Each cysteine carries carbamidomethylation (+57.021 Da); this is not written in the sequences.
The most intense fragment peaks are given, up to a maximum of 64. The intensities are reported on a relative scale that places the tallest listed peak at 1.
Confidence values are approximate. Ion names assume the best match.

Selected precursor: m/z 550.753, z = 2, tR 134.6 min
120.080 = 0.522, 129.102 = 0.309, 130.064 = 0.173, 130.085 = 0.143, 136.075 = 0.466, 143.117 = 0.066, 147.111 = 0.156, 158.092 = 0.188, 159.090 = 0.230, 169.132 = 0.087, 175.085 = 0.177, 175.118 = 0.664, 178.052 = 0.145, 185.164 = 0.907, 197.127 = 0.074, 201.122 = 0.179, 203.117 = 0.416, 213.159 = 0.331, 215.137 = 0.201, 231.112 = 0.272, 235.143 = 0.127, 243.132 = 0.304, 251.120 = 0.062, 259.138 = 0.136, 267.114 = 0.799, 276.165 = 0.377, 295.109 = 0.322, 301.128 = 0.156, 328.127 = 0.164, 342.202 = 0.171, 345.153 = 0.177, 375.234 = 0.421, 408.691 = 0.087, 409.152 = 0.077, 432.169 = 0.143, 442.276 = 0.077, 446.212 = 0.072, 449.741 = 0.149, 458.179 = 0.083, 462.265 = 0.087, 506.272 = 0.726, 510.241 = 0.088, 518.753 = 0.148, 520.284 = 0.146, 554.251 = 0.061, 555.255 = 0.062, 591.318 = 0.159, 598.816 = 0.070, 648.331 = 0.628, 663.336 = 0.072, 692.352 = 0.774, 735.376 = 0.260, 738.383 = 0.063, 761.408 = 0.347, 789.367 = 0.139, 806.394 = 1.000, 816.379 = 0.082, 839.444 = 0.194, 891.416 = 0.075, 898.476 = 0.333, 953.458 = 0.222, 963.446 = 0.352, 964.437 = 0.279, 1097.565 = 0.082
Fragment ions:
y1 +R: 175.118
y2 +T: 276.165
y3 +V: 375.234
y4 +M: 506.272
y5 +W: 692.352
y6 +N: 806.394
y7 +F: 953.458
b2 +M[Oxidation]F: 295.109
b3 +N: 409.152
y1-17: 158.092
y2-17: 259.138
y6-17: 789.367
b2-64: 231.112
b3-64: 345.153
a2: 267.114
p-64^2: 518.753
internal-VT: 201.122
internal-NW: 301.128
internal-NWM: 432.169
immonium F: 120.080
immonium W: 159.090
Leading candidate: M[Oxidation]FNWMVTR
Assignment confidence: 99%
Next best: -
Mods: oxidation on M1
Calculated monoisotopic mass: 1099.4943 Da
Share of listed intensity explained: 48%
Cleavages seen: 7 of 7
Order not shown by the fragments: none
Further peaks fit a co-eluting peptide: LVLEVAQHLGESTVR, 3+, precursor 550.98. Ions: b2 213.159, y4 462.265, y6 648.331, y7 761.408, y8 898.476, y10 1097.565

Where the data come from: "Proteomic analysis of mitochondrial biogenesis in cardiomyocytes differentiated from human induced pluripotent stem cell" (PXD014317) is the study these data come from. Organisms in this study: Homo sapiens and Mus musculus. Sample details: material: iPSC-derived cardiomyocytes; time: day 40 of differentiation; extract: mitochondria-enriched protein extract. The digestion used trypsin. Measured on Q Exactive.